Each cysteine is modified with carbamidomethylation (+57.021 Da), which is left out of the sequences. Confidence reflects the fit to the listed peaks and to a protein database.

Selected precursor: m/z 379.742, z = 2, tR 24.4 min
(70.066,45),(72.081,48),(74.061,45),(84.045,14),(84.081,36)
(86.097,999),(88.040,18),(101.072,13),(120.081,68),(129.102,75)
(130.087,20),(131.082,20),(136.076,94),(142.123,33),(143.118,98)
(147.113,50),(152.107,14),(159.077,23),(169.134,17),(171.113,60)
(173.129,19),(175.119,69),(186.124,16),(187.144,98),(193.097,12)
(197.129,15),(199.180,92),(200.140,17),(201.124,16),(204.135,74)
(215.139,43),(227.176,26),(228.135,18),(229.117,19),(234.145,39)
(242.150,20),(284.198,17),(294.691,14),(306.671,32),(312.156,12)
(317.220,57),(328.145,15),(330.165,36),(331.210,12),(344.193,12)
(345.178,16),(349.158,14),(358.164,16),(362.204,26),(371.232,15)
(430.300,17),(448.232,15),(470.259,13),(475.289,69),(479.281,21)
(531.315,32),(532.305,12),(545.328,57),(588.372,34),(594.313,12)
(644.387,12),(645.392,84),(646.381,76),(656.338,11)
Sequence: LGILQSK
Probability: 99%
Next best: none
Theoretical neutral mass: 757.4698 Da
Explained intensity: 58%
Protein match: Cytochrome P450 (PSYICH_LOCUS15186, A0A9P0DCB6)
Location: 447-453
Order taken from the database: none
Annotated peaks:
84.05	Imm-Q-NH3
84.08	Imm-K-NH3
86.10	Imm-L/I
101.07	Imm-Q
129.10	y1-H2O
130.09	y1-NH3
143.12	a2
147.11	y1
171.11	b2
199.18	internal IL-CO
227.18	internal IL
234.15	y2
242.15	internal LQ
284.20	b3
294.69	y5 2+
344.19	y3-H2O
345.18	y3-NH3
362.20	y3
371.23	precursor-NH3 2+
475.29	y4
588.37	y5
645.39	y6

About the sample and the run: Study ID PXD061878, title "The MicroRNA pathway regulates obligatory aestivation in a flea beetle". Organism: Psylliodes chrysocephalus. Sample details: material: whole body, adult females (pool of 4). Protease: trypsin. Instrument: Q Exactive (fragmentation by HCD).